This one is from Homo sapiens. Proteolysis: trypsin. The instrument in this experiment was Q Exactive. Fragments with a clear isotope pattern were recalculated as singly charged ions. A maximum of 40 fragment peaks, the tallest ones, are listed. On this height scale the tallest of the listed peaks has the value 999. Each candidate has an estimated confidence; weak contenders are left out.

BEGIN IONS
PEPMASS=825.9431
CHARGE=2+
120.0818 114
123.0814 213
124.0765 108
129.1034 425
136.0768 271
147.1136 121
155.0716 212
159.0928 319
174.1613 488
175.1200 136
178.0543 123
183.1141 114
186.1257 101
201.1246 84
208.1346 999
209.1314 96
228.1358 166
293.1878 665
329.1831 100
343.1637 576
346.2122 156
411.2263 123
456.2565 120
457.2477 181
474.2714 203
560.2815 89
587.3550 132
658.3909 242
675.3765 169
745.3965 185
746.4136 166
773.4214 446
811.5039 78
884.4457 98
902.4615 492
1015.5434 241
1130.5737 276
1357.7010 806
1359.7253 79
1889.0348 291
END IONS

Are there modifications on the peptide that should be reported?
Nope.

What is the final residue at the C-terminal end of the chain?
R, that is, arginine.

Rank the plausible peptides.
IIFFDELDALAVER
Est. probability: 85%
Lower-ranked matches: IIFFDLEDALAVER, probability 15%

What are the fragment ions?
[(773.4214, "y7"), (1130.5737, "y10"), (658.3909, "y6"), (1015.5434, "y9"), (474.2714, "y4"), (457.2477, "y4-NH3"), (175.1200, "y1"), (587.3550, "y5"), (456.2565, "y4-H2O"), (120.0818, "immonium F")]

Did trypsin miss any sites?
Missed cleavages: none.

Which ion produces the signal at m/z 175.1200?
Identity of m/z 175.1200: y1 - the last residue (R), charge 1+.

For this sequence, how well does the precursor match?
The computed m/z is 825.9405; the error is therefore +3.1 ppm.